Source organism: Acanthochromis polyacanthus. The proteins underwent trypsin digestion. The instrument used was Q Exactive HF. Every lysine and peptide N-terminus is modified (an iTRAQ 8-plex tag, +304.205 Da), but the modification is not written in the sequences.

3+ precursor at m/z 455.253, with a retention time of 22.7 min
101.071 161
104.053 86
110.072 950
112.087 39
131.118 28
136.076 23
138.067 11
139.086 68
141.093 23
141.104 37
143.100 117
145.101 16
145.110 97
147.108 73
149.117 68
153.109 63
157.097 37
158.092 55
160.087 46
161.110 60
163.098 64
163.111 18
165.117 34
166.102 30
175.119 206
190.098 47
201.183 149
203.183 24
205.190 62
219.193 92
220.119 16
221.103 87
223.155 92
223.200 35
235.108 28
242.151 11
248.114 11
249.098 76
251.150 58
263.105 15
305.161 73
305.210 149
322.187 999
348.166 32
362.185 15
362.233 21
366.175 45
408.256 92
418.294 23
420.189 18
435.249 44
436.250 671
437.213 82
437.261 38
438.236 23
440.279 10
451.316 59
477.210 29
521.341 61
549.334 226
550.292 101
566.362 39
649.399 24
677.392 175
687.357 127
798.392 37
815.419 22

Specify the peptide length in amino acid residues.
Length: 8 residues.

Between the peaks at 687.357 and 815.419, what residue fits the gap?
Peak-to-peak difference 128.062; matches glutamine (Q), residue mass 128.059.

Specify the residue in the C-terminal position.
Arginine (R)

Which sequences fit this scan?
#1 MLQHIDFR (confident, 99%)

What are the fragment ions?
101.071 is Imm-Q, 104.053 is Imm-M, 110.072 is Imm-H, 112.087 is Imm-R-NH3, 158.092 is y1-NH3, 175.119 is y1, 223.155 is HI-CO internal, 242.151 is LQ internal, 251.150 is HI internal, 305.161 is y2-NH3, 305.210 is tag ion, 322.187 is y2, 366.175 is HID internal, 408.256 is a1, 420.189 is y3-NH3, 436.250 is b1, 437.213 is y3, 521.341 is a2, 549.334 is b2, 550.292 is y4, 649.399 is a3, 677.392 is b3, 687.357 is y5, 798.392 is y6-NH3, 815.419 is y6